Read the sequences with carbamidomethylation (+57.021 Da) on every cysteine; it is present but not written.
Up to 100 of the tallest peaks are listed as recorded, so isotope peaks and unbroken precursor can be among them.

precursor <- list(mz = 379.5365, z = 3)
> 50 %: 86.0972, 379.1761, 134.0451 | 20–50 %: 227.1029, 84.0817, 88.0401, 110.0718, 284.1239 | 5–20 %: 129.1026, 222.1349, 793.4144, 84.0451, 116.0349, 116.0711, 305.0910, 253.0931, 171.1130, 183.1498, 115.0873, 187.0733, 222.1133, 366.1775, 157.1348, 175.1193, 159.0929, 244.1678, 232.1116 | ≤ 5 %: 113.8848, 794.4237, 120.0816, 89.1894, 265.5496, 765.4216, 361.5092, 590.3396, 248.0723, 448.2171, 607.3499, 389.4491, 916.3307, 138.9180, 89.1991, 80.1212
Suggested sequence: KLHDLGEPID
How sure: 90%
Mods: none
Theoretical neutral mass: 1135.5873 Da
Share of listed intensity explained: 65%
Bond coverage: 4 of 9
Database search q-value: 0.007
Species: Sordaria macrospora
Precursor neutral mass: 1135.588 Da
Matched peaks:
y1 +D 134.0451
y8²⁺ 448.2171
b5 607.3499
b7 +GE 793.4144
y1-H2O 116.0349
b5-NH3 590.3396
a7 765.4216
internal LG 171.1130
internal GE 187.0733
internal EP 227.1029
internal HD 253.0931
internal GEP 284.1239
internal LHD 366.1775
imm(E-H2O) 84.0451
imm(K-NH3) 84.0817
imm(L/I) 86.0972
imm(D) 88.0401
imm(H) 110.0718
b7 isotope 794.4237

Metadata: The sample material stems from Sordaria macrospora. Experimental condition: genotype: wild type; medium: SWG medium. Proteolysis: trypsin. Instrument: Q Exactive HF; fragmentation: HCD.